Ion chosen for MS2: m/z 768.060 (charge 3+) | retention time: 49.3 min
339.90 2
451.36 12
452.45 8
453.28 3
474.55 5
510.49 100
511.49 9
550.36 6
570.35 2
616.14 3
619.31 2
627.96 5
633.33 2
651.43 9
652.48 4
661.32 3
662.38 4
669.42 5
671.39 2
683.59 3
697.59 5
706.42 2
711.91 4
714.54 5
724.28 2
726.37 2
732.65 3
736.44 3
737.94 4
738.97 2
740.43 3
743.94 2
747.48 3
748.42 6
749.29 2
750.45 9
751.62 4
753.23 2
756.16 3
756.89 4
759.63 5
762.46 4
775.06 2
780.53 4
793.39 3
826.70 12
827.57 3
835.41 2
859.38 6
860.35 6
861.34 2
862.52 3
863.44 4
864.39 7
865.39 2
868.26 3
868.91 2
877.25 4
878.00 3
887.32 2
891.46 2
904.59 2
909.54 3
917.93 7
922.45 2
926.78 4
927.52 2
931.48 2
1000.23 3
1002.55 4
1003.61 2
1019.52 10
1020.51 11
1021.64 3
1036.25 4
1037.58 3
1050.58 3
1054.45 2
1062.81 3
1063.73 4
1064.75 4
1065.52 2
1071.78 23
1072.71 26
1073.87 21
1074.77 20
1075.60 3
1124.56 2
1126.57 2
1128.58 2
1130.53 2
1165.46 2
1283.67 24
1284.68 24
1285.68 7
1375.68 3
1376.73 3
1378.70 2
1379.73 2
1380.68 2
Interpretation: (+304.21)-GC(+57.02)RPEDPNYEETVK(+304.21)
Probability: 99%
Monoisotopic mass: 2301.1556 Da
Bonds covered: 8 of 13
Protein match: TNF receptor-associated factor 6 (Traf6, B5DF45)
Protein positions: 295-308
Order taken from the database: G1-E5, P7-N8
Fragment annotation:
m/z 451.36: y1
m/z 550.36: y2
m/z 651.43: y3
m/z 780.53: y4
m/z 909.54: y5
m/z 1072.71: y6
m/z 1283.67: y8
m/z 904.59: b5
m/z 1019.52: b6
m/z 510.49: b6²⁺
m/z 826.70: b11²⁺
m/z 661.32: b3-NH3
m/z 1375.68: b9-H2O
m/z 652.48: y3 13C
m/z 1073.87: y6 13C
m/z 1376.73: b9-H2O 13C

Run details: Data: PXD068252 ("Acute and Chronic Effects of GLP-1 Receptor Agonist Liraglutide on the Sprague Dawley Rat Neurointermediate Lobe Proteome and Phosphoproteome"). The sample under study is from Rattus norvegicus. Conditions of this sample: material: neurointermediate lobe of pituitary; strain: Sprague Dawley; fraction: 12. The digest was prepared with trypsin. Spectra from Orbitrap Fusion Lumos, fragmentation method CID. Fragments were measured at unit resolution, so match them within 0.5 m/z.